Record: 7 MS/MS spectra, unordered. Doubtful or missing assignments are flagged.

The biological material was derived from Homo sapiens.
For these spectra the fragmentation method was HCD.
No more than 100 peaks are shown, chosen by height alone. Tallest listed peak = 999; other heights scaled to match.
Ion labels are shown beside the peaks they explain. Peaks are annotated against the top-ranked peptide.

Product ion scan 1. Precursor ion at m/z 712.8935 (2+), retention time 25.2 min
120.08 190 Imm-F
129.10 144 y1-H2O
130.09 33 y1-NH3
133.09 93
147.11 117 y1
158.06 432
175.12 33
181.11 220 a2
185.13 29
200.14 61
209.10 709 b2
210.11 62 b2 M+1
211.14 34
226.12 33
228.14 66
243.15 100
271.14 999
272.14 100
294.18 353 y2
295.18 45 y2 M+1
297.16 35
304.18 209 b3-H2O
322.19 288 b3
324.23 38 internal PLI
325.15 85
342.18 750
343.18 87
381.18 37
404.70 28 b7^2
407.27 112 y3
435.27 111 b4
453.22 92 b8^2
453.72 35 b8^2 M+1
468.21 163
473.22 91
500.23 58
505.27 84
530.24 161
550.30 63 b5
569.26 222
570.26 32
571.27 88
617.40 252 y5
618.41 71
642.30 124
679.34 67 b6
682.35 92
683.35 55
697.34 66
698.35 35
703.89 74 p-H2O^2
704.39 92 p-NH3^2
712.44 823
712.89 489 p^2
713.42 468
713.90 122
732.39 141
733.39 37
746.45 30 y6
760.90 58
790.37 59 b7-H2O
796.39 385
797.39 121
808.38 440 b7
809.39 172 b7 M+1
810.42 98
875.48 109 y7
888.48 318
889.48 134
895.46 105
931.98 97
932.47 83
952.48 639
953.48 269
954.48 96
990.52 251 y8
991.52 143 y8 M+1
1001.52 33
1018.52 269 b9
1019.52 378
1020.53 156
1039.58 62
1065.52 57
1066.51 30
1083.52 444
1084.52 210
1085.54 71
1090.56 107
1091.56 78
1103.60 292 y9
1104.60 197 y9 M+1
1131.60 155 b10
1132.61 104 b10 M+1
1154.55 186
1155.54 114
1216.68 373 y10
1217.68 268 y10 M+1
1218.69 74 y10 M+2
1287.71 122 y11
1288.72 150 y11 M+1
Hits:
* HAIIDEQ(deam)PLIFK: almost certain
Calculated mass: 1423.7711 Da
Order not fixed by the main ion series: none

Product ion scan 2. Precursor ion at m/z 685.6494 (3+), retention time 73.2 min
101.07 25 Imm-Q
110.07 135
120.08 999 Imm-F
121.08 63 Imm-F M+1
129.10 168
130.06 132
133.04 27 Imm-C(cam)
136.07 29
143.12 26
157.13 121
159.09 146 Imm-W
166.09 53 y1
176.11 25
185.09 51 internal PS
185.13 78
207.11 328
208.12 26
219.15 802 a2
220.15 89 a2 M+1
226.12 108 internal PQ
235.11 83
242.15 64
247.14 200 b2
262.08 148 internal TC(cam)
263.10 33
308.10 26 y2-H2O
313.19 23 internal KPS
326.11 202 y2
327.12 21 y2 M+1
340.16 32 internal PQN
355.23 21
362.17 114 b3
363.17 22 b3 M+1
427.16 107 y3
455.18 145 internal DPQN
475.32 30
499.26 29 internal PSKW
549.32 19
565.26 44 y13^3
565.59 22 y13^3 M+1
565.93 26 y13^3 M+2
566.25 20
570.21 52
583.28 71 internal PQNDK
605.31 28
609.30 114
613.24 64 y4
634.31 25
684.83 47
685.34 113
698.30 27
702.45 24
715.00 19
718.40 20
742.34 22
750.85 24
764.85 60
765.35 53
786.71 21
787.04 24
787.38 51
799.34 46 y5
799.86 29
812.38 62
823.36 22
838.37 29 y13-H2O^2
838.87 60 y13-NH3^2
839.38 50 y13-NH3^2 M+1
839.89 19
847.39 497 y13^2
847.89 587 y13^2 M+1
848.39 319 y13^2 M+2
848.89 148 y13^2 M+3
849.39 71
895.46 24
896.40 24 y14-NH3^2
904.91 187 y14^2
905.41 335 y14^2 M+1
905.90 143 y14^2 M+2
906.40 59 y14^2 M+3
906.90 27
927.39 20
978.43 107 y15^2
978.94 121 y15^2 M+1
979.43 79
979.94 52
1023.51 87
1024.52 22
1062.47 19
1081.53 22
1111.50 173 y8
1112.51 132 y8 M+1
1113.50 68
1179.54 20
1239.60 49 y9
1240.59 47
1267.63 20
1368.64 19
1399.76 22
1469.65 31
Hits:
* VFDPQNDKPSKWWTC(cam)F: almost certain
Calculated mass: 2053.9356 Da
Order not fixed by the main ion series: P4-D7, P9-K11

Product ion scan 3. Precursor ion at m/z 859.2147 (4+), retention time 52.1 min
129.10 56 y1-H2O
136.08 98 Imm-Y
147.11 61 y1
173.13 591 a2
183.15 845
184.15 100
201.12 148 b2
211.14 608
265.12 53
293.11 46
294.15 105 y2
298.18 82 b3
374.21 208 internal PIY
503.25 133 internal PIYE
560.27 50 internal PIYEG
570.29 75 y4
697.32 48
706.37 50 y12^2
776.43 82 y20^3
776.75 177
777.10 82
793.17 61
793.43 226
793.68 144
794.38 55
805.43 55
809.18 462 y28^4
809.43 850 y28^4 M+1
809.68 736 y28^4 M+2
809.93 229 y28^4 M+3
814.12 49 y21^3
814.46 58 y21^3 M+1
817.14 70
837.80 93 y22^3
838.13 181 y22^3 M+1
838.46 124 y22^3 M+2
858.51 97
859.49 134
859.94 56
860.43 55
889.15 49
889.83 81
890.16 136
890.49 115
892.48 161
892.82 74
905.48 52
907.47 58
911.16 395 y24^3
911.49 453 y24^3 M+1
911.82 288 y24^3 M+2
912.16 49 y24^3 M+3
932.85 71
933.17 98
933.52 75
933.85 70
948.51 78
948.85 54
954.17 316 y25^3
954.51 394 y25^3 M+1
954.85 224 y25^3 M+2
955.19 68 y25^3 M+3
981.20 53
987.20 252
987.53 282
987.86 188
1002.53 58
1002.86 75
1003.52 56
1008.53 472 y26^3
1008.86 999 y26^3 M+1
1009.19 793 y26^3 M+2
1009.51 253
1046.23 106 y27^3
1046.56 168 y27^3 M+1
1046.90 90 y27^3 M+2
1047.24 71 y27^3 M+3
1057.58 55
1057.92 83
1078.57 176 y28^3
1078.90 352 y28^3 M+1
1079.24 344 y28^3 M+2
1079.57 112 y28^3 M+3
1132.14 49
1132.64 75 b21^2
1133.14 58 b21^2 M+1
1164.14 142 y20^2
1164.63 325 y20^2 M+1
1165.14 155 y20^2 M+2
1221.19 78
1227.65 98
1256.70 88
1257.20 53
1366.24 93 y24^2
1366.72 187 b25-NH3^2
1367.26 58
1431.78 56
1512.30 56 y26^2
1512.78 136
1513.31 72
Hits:
* TVPIYEGYALPHAILRLDLAGRDLTDYLM(ox)K: highly likely
Calculated mass: 3432.8115 Da
Order not fixed by the main ion series: T1-V2, G7-Y8, P11-D18, L19-G21, R22-D26, Y27-L28

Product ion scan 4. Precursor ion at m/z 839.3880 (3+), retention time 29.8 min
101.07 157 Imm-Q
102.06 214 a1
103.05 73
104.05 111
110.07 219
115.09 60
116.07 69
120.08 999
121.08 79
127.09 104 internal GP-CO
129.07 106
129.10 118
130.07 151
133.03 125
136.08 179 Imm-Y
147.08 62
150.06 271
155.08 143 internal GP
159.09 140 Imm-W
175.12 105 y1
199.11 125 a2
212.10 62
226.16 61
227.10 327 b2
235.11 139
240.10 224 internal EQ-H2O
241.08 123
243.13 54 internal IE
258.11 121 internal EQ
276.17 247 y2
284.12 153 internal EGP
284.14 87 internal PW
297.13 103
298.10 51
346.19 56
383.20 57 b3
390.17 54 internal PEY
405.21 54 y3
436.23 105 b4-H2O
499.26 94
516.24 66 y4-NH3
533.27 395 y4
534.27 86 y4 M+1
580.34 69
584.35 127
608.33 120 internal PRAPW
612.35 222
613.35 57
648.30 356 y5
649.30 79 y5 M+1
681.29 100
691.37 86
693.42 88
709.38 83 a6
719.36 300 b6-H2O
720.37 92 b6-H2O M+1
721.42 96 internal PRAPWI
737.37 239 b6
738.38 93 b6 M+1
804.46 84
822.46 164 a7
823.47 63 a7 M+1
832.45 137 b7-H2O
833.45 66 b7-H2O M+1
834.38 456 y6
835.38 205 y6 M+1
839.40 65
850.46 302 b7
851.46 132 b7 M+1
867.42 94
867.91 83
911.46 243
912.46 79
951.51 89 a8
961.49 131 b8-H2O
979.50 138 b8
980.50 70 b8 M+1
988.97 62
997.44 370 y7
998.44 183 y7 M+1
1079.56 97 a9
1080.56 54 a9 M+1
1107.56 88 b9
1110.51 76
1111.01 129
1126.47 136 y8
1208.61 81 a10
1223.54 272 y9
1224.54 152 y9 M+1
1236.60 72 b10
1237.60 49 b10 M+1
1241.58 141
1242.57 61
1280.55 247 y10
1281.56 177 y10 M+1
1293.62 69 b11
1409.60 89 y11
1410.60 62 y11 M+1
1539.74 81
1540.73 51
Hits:
* EPRAPWIEQEGPEYWDQETR: almost certain
Calculated mass: 2515.1404 Da
Order not fixed by the main ion series: E1-P2, A4-W6

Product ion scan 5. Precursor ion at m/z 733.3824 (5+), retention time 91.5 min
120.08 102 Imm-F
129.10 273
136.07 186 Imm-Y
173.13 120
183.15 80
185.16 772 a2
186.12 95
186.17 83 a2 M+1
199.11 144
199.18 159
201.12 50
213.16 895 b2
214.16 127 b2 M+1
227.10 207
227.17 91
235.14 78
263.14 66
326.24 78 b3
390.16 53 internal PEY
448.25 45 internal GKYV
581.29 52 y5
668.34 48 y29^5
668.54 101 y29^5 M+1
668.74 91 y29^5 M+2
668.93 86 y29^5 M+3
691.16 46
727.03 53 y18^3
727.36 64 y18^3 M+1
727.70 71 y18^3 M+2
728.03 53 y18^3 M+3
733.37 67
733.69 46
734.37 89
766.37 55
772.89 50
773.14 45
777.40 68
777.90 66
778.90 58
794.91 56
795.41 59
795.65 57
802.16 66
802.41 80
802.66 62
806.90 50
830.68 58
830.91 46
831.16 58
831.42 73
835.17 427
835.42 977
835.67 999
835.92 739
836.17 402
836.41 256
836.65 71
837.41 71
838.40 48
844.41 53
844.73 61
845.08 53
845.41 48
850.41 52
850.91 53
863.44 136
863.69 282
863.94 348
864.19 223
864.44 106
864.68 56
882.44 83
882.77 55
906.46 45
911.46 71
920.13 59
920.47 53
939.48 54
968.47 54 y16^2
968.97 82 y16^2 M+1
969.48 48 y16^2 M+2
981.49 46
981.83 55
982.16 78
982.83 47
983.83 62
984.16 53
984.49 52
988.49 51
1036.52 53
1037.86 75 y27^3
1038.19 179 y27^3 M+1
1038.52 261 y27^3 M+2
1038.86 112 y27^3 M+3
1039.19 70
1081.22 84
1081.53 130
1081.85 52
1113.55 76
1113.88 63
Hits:
* VLLPEYGGTKVVLDDKDYFLFRDGDILGKYVD: highly likely
Calculated mass: 3661.8920 Da
Order not fixed by the main ion series: V1-L2, P4-E5, Y6-D14, D15-K16, D17-L27, G28-D32

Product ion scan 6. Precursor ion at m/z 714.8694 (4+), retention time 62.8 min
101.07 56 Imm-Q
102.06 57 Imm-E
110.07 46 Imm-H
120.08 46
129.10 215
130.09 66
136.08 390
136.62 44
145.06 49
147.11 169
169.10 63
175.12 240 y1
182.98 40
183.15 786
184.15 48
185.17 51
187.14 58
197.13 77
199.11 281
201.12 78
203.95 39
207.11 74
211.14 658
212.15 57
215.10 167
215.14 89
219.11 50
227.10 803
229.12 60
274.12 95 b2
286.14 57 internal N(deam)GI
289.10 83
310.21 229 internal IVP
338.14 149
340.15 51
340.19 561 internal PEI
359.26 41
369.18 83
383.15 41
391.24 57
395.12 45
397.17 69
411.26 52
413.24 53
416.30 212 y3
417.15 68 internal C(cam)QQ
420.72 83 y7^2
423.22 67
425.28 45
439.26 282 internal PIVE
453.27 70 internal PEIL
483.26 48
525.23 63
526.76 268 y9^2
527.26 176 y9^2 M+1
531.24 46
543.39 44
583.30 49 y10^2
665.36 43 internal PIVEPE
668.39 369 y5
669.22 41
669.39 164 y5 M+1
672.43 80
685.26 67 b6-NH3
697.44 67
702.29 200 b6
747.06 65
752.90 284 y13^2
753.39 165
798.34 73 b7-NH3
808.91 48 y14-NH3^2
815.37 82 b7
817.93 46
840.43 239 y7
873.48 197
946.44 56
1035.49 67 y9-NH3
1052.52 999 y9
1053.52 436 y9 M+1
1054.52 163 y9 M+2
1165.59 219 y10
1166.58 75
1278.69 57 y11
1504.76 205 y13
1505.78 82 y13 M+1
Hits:
* IC(cam)QQN(deam)GIVPIVEPEILPDGDHDLKR: about even
* IC(cam)QQ(deam)NGIVPIVEPEILPDGDHDLKR: less likely
* IC(cam)Q(deam)QNGIVPIVEPEILPDGDHDLKR: less likely
These differ only in where the modification sits.

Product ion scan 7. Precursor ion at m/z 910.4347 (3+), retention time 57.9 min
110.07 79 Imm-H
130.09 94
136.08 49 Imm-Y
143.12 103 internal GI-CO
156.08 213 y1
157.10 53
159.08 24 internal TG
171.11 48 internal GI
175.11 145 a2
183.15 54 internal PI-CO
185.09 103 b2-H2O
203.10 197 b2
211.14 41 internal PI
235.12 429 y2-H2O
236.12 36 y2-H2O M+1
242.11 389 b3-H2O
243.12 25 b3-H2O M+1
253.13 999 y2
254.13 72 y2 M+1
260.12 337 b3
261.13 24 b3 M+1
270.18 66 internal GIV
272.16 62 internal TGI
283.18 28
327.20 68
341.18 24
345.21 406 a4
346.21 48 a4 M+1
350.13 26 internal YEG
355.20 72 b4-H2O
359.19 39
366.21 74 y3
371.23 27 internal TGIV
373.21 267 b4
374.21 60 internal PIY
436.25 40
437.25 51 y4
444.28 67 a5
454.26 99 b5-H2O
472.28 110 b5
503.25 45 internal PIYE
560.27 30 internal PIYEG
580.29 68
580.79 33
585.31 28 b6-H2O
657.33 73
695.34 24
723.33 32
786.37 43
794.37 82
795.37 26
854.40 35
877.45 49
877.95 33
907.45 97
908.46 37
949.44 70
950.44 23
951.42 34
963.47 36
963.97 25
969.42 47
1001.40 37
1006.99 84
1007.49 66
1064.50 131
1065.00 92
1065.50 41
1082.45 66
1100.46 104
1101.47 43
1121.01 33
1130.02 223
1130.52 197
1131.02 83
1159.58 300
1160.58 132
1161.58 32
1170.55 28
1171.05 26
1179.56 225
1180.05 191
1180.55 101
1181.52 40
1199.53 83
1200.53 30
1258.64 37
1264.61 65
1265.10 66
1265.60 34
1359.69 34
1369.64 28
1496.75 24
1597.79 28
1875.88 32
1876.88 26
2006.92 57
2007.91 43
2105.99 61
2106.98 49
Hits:
* TTGIVMDSGDGFTHTVPIYEGNALPH: highly likely
Calculated mass: 2728.2803 Da
Order not fixed by the main ion series: M6-N22